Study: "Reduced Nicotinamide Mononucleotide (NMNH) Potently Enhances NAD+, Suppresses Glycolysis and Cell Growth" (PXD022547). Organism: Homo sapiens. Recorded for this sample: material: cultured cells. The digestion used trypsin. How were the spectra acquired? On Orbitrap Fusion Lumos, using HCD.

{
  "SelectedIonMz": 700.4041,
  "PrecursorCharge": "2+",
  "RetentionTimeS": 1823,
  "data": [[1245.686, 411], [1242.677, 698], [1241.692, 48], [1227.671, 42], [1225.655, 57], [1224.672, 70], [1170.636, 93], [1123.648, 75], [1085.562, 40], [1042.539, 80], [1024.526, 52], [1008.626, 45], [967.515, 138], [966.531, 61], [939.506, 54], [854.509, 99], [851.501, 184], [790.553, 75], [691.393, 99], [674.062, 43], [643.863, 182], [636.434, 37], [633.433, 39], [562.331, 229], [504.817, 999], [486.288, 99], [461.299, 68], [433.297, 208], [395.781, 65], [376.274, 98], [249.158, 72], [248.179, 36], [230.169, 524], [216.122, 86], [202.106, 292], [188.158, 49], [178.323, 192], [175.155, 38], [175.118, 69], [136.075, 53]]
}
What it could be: {"LYDSMK[TMT6plex]GK[TMT6plex]": "99%"}
PTMs: a TMT 6/10/11-plex tag on K6 and a TMT 6/10/11-plex tag on K8; Calculated monoisotopic mass: 1398.7947 Da; Precursor error: -0.7 ppm; Backbone bonds with an ion: 7 of 7; Residues whose order the peaks leave open: none
Peaks accounted for: immonium Y at 136.075, intact tag at 230.169, a2 at 249.158, y1 at 376.274, y2 at 433.297, y4^2 at 461.299, y5^2 at 504.817, y6^2 at 562.331, y7^2 at 643.863, parent-18^2 at 691.393, y3 at 790.553, b6 at 967.515, y5 at 1008.626, b7 at 1024.526, y6 at 1123.648